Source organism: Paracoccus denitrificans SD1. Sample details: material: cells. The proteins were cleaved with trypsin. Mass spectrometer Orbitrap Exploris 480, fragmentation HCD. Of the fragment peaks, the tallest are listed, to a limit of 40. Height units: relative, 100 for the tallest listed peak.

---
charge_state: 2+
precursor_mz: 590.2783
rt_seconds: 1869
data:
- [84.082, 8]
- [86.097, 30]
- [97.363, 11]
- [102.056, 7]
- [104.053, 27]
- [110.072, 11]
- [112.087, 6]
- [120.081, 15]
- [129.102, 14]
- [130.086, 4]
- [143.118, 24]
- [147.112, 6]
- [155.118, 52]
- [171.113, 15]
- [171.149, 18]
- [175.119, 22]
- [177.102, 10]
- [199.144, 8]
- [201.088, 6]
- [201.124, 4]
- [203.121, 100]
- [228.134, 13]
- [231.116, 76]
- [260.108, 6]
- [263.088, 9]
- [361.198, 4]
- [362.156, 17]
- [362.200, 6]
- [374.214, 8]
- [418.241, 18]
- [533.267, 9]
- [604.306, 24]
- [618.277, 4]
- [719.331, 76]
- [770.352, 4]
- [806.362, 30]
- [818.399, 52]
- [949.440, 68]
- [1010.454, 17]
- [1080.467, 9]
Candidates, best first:
1. VMMVDADTAAR (confidence 99%)
Chemical formula: C47H82N14O17S2
Backbone bonds with an ion: 7 of 10
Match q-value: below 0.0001
Protein match: Bifunctional protein PutA (Pden_0943, A1B0L0)
Organism: Paracoccus denitrificans
Ion assignments: y1 (175.12), y4 (418.24), y5 (533.27), y6 (604.31), y7 (719.33), y8 (818.40), y9 (949.44), b2 (231.12), b3 (362.16), a2 (203.12), int MM (263.09), immonium M (104.05), immonium R-NH3 (112.09)